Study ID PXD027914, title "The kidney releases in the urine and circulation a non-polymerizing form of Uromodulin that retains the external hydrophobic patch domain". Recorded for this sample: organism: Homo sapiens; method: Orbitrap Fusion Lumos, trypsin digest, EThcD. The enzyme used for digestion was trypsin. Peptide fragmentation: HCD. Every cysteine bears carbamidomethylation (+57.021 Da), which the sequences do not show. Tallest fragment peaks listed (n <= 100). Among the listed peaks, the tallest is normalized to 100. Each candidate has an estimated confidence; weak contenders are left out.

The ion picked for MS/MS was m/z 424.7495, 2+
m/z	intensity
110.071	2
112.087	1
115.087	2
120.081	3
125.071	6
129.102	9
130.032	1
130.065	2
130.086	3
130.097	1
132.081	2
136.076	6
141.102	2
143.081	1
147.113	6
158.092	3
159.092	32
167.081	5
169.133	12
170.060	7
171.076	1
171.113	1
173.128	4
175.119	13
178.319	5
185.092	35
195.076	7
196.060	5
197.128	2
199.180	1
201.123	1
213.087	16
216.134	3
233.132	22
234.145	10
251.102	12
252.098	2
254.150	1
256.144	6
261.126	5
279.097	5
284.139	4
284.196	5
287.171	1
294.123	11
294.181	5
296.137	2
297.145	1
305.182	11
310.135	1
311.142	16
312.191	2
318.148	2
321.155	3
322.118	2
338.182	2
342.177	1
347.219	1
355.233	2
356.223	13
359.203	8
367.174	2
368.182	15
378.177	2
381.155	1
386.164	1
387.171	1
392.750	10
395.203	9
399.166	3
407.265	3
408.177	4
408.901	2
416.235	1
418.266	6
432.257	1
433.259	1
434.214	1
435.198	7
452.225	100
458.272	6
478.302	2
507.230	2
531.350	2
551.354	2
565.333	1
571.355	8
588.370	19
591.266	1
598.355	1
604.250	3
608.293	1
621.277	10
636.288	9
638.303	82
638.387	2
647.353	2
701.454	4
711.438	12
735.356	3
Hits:
1. M[Oxidation]LGLLASK	99%
PTMs: oxidation on M1; Precursor mass error: +0.8 ppm; Intensity explained: 18%; Cleavages seen: 7 of 7; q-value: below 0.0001; Observed mass: 847.484 Da; Residues whose order the peaks leave open: none
Fragment assignments: 233.132 (a2+); 588.370 (y6+); 305.182 (y3+); 234.145 (y2+); 392.750 (p-CH4SO++); 129.102 (y1-H2O+); 418.266 (y4+); 147.113 (y1+); 261.126 (b2+); 701.454 (y7+); 130.086 (y1-NH3+); 216.134 (y2-H2O+); 551.354 (b6-CH4SO+); 197.128 (b2-CH4SO+); 318.148 (b3+); 531.350 (y5+); 638.387 (b7-CH4SO+); 416.235 (p-NH3++); 287.171 (y3-H2O+); 201.123 (y4-NH3++); 254.150 (b3-CH4SO+)
Another precursor seems to contribute: DPWGGYR [z=2] - 175.119 (y1+); 213.087 (b2+); 338.182 (y2+); 395.203 (y3+); 399.166 (b3+); 452.225 (y4+); 638.303 (y5+); 735.356 (y6+)